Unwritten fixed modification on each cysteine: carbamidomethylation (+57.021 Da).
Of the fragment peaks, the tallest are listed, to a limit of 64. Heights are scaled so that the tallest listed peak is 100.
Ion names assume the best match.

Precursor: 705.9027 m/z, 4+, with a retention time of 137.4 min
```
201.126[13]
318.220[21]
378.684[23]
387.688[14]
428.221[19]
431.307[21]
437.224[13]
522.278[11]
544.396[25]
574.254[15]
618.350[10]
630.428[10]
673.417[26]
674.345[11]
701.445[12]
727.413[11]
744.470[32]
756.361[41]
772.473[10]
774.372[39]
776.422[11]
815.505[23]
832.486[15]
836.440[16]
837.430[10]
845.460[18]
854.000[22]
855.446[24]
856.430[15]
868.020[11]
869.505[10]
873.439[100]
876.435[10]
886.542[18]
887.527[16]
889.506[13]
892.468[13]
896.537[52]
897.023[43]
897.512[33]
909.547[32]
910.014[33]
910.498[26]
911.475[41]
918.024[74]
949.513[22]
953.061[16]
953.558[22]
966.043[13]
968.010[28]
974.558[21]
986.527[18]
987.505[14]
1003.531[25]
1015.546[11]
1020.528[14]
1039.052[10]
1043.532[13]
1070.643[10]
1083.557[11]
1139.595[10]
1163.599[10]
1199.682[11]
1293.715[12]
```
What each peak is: 318.220 (y2), 431.307 (y3), 673.417 (y5), 744.470 (y6), 815.505 (y7), 886.542 (y8), 1070.643 (y10), 1199.682 (y11), 854.000 (y16 2+), 889.506 (y17 2+), 918.024 (y18 2+), 974.558 (y19 2+), 574.254 (b5), 774.372 (b7), 387.688 (b7 2+), 873.439 (b8), 437.224 (b8 2+), 986.527 (b9), 1043.532 (b10), 522.278 (b10 2+), 911.475 (b18 2+), 968.010 (b19 2+), 1003.531 (b20 2+), 1039.052 (b21 2+), 869.505 (y8-NH3), 966.043 (y19-NH3 2+), 756.361 (b7-H2O), 378.684 (b7-H2O 2+), 428.221 (b8-H2O 2+), 1015.546 (a10), 201.126 (VT internal)
Peptide candidates:
1. SKDDQVTVIGAGVTLHEALAAAELLK[+43.0058]K (prob. 0.60)
2. SKDDQVTVIGAGVTLHEALAAAELLKK[+43.0058] (prob. 0.30)
Organism: Homo sapiens
Precursor neutral mass: 2819.582 Da

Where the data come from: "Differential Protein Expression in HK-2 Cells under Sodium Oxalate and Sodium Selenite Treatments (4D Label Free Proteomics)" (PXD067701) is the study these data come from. organism=Homo sapiens. Conditions of this sample: strain: HK-2; material: cells. Peptides were produced with trypsin as the protease. Fragmentation: HCD; instrument: Q Exactive.